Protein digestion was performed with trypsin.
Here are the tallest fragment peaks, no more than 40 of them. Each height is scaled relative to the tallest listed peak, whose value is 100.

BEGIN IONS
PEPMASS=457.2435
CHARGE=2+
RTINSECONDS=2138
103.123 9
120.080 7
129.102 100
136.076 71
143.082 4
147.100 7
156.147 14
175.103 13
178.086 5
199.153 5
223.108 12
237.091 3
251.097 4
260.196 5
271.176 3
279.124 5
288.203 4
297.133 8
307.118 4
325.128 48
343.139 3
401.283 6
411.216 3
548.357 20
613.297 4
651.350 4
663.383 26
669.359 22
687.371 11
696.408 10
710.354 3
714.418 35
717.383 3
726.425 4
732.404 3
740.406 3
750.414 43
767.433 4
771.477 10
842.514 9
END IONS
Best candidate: YSDFLLR
Est. probability: 0.50
Other candidates: YSDFILR - 0.50
Peak annotations for the leading candidate: 288.203 y2, 401.283 y3, 548.357 y4, 663.383 y5, 750.414 y6, 271.176 y2-NH3, 732.404 y6-H2O, 223.108 a2, 120.080 immonium F, 136.076 immonium Y